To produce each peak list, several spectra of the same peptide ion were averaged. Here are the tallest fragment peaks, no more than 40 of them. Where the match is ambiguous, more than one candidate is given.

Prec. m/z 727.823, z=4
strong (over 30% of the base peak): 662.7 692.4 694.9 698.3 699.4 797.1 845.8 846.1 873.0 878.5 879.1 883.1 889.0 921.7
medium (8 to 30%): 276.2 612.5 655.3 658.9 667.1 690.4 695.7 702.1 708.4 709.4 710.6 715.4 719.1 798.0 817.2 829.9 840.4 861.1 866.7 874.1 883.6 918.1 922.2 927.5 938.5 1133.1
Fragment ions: b22+++ = 878.5 | y17+++ = 698.3 | y13++ = 797.1 | y21+++ = 846.1 | y22+++ = 889.0 | b23+++ = 921.7 | b11++ = 658.9 | y14++ = 861.1 | y15+++ = 612.5 | b16++ = 938.5 | y15++ = 918.1 | y16+++ = 655.3 | b7 = 817.2 | y2 = 276.2
Interpretation: DEEGKEEEKNKGDEEEEEEKLEEK
Conf.: 99%
Alternative assignments: -
Modifications: none | Molecular formula: C117H186N30O56 | Cleavages seen: 10 of 23 | Residues whose order the peaks leave open: D1-E2, G4-E7, G12-E16, E17-E22

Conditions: Sample source (organism): Rattus norvegicus. Fragmentation = CID. Low-resolution MS/MS; allow 0.5 m/z on fragment masses.